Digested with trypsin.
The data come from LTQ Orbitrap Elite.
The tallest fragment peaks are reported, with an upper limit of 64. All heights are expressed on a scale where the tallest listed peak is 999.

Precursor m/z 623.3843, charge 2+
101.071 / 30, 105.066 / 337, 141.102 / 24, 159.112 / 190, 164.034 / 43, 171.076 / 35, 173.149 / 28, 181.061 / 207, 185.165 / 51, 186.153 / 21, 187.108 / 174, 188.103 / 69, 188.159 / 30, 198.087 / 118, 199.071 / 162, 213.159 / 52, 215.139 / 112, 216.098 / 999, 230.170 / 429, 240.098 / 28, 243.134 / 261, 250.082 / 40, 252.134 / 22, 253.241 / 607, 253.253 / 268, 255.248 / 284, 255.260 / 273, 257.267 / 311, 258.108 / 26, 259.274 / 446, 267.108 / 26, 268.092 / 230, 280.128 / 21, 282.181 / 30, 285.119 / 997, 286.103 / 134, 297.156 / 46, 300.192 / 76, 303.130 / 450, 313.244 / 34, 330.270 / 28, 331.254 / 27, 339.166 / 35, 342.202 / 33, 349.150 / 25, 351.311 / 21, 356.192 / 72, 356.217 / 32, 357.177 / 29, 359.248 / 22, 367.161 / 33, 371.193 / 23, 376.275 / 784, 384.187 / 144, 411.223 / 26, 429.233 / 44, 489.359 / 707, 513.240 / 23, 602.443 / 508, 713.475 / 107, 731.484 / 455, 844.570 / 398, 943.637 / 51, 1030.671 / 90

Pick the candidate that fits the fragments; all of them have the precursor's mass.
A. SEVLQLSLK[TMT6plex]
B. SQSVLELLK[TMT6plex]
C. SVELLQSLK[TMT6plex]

Candidate B. Matched fragment ions of the b and y series: 3 for A, 9 for B and 4 for C.

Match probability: 0.99
Assignments: 376.275: y(1)+; 489.359: y(2)+; 602.443: y(3)+; 731.484: y(4)+; 844.570: y(5)+; 943.637: y(6)+; 1030.671: y(7)+; 216.098: b(2)+; 303.130: b(3)+; 359.248: y(1)-NH3+; 713.475: y(4)-H2O+; 198.087: b(2)-H2O+; 199.071: b(2)-NH3+; 285.119: b(3)-H2O+; 286.103: b(3)-NH3+; 384.187: b(4)-H2O+; 188.103: a(2)+; 159.112: int(SV-CO); 185.165: int(VL-CO); 187.108: int(SV); 213.159: int(VL); 215.139: int(LE-CO); 243.134: int(LE); 282.181: int(SVL-H2O); 300.192: int(SVL); 342.202: int(VLE); 356.217: int(LEL); 429.233: int(SVLE); 101.071: imm Q; 230.170: whole tag